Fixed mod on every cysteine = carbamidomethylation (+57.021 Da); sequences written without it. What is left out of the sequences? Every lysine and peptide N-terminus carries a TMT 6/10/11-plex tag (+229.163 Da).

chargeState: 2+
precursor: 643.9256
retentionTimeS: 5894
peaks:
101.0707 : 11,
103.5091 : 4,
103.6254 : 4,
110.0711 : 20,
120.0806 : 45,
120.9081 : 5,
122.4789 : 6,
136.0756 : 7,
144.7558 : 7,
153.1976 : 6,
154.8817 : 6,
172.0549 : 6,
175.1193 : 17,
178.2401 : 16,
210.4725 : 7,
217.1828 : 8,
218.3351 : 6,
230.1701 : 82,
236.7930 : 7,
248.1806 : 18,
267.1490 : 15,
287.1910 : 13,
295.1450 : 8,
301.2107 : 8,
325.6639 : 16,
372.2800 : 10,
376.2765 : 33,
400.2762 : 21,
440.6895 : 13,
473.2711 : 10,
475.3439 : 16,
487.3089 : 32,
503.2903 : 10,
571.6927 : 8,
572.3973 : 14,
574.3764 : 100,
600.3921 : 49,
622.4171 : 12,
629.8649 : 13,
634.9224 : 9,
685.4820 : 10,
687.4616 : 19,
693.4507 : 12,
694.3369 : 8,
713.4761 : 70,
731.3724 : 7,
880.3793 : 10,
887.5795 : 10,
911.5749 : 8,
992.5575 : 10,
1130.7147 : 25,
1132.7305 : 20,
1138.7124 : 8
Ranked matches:
1. GLSIIPTK (0.99)
Calculated mass: 1285.8375 Da
Precursor mass error: -0.7 ppm
Explained intensity: 52%
Backbone bonds with an ion: 6 of 7
Species: Felis catus
Order not fixed by the main ion series: P6-T7
Assigned peaks:
* 230.1701 = cleaved tag
* 287.1910 = b_1
* 372.2800 = a_2
* 376.2765 = y_1
* 400.2762 = b_2
* 487.3089 = b_3
* 572.3973 = a_4
* 574.3764 = y_3
* 600.3921 = b_4
* 634.9224 = precursor-H2O++
* 685.4820 = a_5
* 687.4616 = y_4
* 713.4761 = b_5
* 887.5795 = y_6
* 911.5749 = b_7

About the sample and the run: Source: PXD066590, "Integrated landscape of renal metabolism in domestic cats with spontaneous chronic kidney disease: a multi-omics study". The analysed material came from Felis catus. Experimental condition: material: kidney medulla. Digestion of the proteins employed trypsin. Recorded on Orbitrap Fusion Lumos.